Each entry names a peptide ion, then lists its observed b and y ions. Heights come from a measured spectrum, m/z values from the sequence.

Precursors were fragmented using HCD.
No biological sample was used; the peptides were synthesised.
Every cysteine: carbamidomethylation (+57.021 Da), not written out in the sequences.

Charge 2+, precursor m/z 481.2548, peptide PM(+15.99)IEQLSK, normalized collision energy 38
147.113:1000 y1;
234.145:428 y2;
245.095:513 b2;
347.229:183 y3;
358.180:166 b3;
475.287:119 y4;
487.222:129 b4;
604.330:228 y5;
615.281:173 b5;
717.414:351 y6;
864.450:109 y7

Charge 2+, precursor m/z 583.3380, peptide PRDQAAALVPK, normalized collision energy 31
147.113:75 y1;
244.166:1000 y2;
254.161:17 b2;
284.646:3 b5^2;
320.164:24 b6^2;
343.234:46 y3;
355.683:90 b7^2;
369.188:12 b3;
412.225:66 b8^2;
456.318:4 y4;
461.759:10 b9^2;
497.247:4 b4;
527.355:3 y5;
568.284:9 b5;
639.321:19 b6;
710.358:164 b7;
797.488:4 y8;
823.442:318 b8;
912.515:8 y9;
922.510:776 b9

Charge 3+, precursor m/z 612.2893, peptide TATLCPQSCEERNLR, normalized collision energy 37
173.092:212 b2;
175.119:115 y1;
274.140:83 b3;
288.203:20 y2;
344.198:10 y5^2;
387.224:9 b4;
402.246:38 y3;
488.735:12 y7^2;
532.251:72 y8^2;
558.347:31 y4;
596.280:47 y9^2;
644.807:1000 y10^2;
687.390:25 y5;
717.311:12 b12^2;
724.822:609 y11^2;
772.366:8 b7;
781.364:228 y12^2;
831.888:340 y13^2;
867.406:37 y14^2;
1288.606:19 y10

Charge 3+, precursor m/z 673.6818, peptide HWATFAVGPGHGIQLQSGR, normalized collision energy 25
319.172:15 y3;
324.146:389 b2;
447.231:19 y4;
496.230:24 b4;
498.273:44 y9^2;
575.310:144 y11^2;
581.283:135 b11^2;
603.821:211 y12^2;
609.794:109 b12^2;
653.355:110 y13^2;
666.336:47 b13^2;
688.374:98 y6;
688.873:92 y14^2;
714.336:24 b6;
762.408:74 y15^2;
801.458:50 y7;
812.931:194 y16^2;
848.450:1000 y17^2;
858.479:209 y8;
870.426:23 b8;
941.490:538 y18^2;
1052.560:25 y10;
1149.612:45 y11;
1206.634:72 y12

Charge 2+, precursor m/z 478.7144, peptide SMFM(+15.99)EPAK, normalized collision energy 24
147.113:21 y1;
218.150:8 y2;
219.080:188 b2;
296.144:1 y5^2;
315.203:88 y3;
366.148:26 b3;
369.678:196 y6^2;
435.198:82 y7^2;
444.245:50 y4;
513.184:10 b4;
591.281:158 y5;
642.226:7 b5;
738.349:1000 y6;
810.316:4 b7;
869.390:23 y7

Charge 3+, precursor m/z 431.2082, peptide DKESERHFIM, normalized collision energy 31
150.058:613 y1;
244.129:42 b2;
263.142:89 y2;
373.172:46 b3;
373.177:46 b6^2;
441.707:765 b7^2;
460.226:14 y7^2;
515.241:1000 b8^2;
524.748:50 y8^2;
571.783:114 b9^2;
588.795:13 y9^2;
745.348:20 b6;
882.406:61 b7;
1029.475:22 b8

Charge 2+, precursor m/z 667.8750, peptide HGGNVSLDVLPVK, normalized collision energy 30
147.113:404 y1;
195.088:360 b2;
252.109:54 b3;
343.234:1000 y3;
366.152:79 b4;
390.685:59 b8^2;
440.220:169 b9^2;
456.318:141 y4;
465.220:187 b5;
496.762:100 b10^2;
545.288:51 b11^2;
555.386:216 y5;
780.363:298 b8;
870.529:187 y8;
992.516:684 b10;
1140.662:197 y11;
1188.637:126 b12;
1197.684:242 y12

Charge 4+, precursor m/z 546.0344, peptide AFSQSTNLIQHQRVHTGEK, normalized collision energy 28
147.113:52 y1;
219.113:158 b2;
306.145:21 b3;
434.225:20 y4;
477.759:15 y8^2;
520.618:23 y13^3;
546.289:1000 y9^2;
554.301:44 y14^3;
571.283:30 y5;
583.304:222 b15^3;
583.311:222 y15^3;
610.318:149 y10^2;
614.309:41 b11^2;
625.998:70 y16^3;
655.008:502 y17^3;
666.860:154 y11^2;
704.031:49 y18^3;
723.402:73 y12^2;
780.424:100 y13^2;
830.948:114 y14^2;
849.410:20 b8;
874.453:495 b15^2;
874.464:495 y15^2